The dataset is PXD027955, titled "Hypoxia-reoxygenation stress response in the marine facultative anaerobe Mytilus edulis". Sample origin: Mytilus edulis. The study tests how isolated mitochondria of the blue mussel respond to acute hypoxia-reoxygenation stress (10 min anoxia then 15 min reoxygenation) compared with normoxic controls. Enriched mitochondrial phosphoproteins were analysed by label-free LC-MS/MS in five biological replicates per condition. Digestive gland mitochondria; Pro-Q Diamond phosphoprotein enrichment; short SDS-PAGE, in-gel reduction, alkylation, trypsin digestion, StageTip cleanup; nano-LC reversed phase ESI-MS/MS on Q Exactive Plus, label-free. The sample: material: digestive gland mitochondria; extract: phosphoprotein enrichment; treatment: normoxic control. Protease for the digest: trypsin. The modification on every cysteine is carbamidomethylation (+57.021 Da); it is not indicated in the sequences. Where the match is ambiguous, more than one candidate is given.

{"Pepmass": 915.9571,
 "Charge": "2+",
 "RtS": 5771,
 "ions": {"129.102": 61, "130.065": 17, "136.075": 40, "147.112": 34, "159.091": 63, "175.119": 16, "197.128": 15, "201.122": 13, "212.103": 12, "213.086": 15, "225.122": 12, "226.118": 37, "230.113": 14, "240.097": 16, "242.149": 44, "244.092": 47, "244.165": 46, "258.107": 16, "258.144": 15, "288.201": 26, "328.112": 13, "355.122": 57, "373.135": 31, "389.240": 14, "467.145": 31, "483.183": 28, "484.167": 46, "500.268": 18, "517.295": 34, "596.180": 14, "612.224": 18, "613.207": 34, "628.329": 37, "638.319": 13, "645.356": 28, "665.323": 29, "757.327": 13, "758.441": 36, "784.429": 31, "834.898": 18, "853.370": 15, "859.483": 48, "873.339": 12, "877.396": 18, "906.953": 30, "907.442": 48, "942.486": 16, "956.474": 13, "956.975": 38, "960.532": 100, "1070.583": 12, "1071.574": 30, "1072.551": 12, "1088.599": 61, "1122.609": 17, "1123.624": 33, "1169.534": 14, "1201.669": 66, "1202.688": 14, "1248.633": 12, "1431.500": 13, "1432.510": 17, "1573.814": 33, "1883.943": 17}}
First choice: QENEELQTTIQQLEK (secure, 99%)
Chemical formula: C76H127N21O31 | Precursor mass error: -0.6 ppm | Protein match: peptidylprolyl isomerase (MEDL_49013, A0A8S3TYQ9) | Residues: 802-816 | Organism: Mytilus edulis | Precursor neutral mass: 1829.900 Da | Stretches of unproven order: Q1-E2, N3-E5, L13-E14
Explained peaks: y1 at 147.112 | y3 at 389.240 | y4 at 517.295 | y5 at 645.356 | y6 at 758.441 | y7 at 859.483 | y8 at 960.532 | y9 at 1088.599 | y10 at 1201.669 | y13 at 1573.814 | b2 at 258.107 | y1-18 at 129.102 | y2-18 at 258.144 | y4-17 at 500.268 | y5-17 at 628.329 | y9-18 at 1070.583 | y9-17 at 1071.574 | b2-18 at 240.097 | b3-17 at 355.122 | b4-18 at 483.183 | b4-17 at 484.167 | b5-18 at 612.224 | b5-17 at 613.207 | b7-18 at 853.370 | b10-17 at 1169.534 | a2 at 230.113 | parent-18^2 at 906.953 | parent-17^2 at 907.442 | internal LQ at 242.149 | internal EN at 244.092 | internal ENE at 373.135